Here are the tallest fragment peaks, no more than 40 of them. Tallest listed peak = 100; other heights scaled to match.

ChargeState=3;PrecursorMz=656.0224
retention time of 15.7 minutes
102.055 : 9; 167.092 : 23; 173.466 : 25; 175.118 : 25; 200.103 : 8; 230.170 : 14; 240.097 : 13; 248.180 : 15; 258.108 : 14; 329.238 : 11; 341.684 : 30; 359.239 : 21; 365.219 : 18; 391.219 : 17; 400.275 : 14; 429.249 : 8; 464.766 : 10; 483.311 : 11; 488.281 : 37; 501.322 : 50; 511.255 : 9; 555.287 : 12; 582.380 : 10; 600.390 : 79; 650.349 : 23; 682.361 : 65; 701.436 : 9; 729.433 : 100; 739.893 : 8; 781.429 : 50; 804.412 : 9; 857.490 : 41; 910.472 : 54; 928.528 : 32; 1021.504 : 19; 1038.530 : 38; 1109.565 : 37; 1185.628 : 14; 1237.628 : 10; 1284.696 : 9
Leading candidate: (+229.16)-VATVEQAQEVH(+57.02)EAIR (90%)
Modifications: a TMT 6/10/11-plex tag on the N-terminus and carbamidomethylation on H11
Chemical formula: C81[13C]4H141N24[15N]O28
Precursor mass error: -1.5 ppm
Matched intensity: 90%
Bond coverage: 13 of 14
Taxon: Chaetomium thermophilum
Measured neutral mass: 1965.045 Da
Fragment matches: imm. E 102.055, y1 175.118, int. QA 200.103, whole tag 230.170, int. EQ-H2O 240.097, int. EQ 258.108, b1 329.238, y5²⁺ 341.684, y3 359.239, y6²⁺ 391.219, b2 400.275, b3-H2O 483.311, y4 488.281, b3 501.322, y8-NH3²⁺ 511.255, y9²⁺ 555.287, b4-H2O 582.380, b4 600.390, p-NH3³⁺ 650.349, y5 682.361, a5 701.436, b5 729.433, b11²⁺ 739.893, y6 781.429, b12²⁺ 804.412, b6 857.490, y7 910.472, b7 928.528, y8-NH3 1021.504, y8 1038.530, y9 1109.565, b9 1185.628, y10 1237.628, b10 1284.696

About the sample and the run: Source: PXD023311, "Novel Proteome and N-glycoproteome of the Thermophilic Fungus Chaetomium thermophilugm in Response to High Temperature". The sample was taken from Thermochaetoides thermophila. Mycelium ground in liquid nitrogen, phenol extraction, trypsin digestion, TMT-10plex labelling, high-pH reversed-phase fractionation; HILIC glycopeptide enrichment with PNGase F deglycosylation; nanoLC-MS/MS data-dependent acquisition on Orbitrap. Experimental condition: strain: CGMCC 3.17990; material: mycelium; medium: CCM medium; time: 3 days growth; temperature: 30, 50 and 55 °C mixed in one TMT set; fraction: 7. Proteins were proteolysed with trypsin. The instrument was Q Exactive Plus, and the fragmentation method was HCD.